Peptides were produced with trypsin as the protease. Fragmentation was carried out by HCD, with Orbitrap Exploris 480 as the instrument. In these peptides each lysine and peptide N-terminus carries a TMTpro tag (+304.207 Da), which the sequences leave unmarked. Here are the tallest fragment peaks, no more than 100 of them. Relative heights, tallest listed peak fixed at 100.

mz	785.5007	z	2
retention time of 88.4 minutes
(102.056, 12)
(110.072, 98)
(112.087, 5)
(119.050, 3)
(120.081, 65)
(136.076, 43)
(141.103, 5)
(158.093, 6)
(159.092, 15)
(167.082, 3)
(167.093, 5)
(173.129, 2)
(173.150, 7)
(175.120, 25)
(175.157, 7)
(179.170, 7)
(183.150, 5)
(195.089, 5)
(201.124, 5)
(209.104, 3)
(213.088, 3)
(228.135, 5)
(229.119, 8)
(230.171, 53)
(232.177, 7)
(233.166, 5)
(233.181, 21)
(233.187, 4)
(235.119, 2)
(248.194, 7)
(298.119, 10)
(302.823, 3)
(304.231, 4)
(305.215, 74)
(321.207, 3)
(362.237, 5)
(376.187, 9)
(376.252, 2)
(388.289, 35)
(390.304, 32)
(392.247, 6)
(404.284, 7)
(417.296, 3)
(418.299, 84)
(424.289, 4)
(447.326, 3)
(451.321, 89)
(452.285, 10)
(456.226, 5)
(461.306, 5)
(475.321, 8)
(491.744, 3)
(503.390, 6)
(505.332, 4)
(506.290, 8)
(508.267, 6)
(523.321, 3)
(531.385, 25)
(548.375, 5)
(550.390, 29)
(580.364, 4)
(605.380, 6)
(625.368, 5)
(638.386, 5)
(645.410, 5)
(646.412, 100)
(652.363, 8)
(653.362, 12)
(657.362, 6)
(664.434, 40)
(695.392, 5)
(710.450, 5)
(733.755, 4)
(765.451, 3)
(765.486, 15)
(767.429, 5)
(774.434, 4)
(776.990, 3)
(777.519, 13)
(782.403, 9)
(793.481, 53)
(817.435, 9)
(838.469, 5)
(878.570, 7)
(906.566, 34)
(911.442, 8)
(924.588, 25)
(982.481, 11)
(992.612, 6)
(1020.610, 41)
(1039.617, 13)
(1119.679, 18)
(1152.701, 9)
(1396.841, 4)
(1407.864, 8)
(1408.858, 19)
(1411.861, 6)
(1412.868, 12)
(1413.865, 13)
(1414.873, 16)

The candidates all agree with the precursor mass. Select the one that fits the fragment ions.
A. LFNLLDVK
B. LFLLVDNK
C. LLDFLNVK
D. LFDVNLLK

C. Matched b and y ions stand at 6 for A, 4 for B, 14 for C and 4 for D.

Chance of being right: 99%
Annotation:
mz,ion
120.081,Imm-F
201.124,int LD-CO
228.135,int LN
229.119,int LD
305.215,tag ion
376.187,int LDF
390.304,a1
418.299,b1
451.321,y1
503.390,a2
531.385,b2
550.390,y2
646.412,b3
664.434,y3
765.486,a4
776.990,parent-NH3²⁺
777.519,y4
793.481,b4
878.570,a5
906.566,b5
924.588,y5
992.612,a6
1020.610,b6
1039.617,y6
1119.679,b7
1152.701,y7